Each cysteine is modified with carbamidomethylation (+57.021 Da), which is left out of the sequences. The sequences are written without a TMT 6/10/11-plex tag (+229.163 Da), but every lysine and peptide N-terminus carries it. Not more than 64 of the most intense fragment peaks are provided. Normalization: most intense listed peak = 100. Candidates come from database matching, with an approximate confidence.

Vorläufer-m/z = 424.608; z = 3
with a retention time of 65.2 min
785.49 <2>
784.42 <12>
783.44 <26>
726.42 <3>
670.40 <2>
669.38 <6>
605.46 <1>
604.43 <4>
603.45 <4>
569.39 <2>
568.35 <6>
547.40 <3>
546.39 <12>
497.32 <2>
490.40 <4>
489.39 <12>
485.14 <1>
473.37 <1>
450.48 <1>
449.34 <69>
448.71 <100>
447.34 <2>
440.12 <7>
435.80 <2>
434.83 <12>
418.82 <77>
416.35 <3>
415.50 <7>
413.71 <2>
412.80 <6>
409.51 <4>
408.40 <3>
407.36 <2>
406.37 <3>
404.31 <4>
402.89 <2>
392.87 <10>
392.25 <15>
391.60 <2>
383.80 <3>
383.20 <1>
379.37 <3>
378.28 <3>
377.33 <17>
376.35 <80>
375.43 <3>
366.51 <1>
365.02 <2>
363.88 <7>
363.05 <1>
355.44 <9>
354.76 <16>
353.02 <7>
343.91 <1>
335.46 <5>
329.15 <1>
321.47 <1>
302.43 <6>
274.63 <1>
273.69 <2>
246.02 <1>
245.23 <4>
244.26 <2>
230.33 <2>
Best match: GPLATGGIK - 99%
Molecular formula: C52[13C]8H104N12[15N]2O15
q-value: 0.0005
Matched peaks:
354.76 b6-H2O++
376.35 y1
377.33 y1 13C
392.25 b7++
418.82 prec-H2O+++
448.71 b8++
489.39 y2
490.40 y2 13C
546.39 y3
547.40 y3 13C
568.35 b4
569.39 b4 13C
603.45 y4
669.38 b5
670.40 b5 13C
726.42 b6
783.44 b7
784.42 b7 13C

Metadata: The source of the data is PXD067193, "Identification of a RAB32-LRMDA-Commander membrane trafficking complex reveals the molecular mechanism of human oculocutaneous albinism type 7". Organism of origin: Homo sapiens. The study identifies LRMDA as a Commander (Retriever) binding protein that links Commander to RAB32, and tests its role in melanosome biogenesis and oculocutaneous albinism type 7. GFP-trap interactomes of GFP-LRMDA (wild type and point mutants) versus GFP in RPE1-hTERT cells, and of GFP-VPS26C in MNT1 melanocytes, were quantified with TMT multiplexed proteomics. Sample conditions: material: GFP-trap pulldown from cultured cells; treatment: GFP-trap pull-down; method: TMT 10plex, high-pH fractionated, SPS-MS3, Proteome Discoverer result file. Protease for the digest: trypsin. The data were collected using CID fragmentation. Fragments were measured at unit resolution, so match them within 0.5 m/z.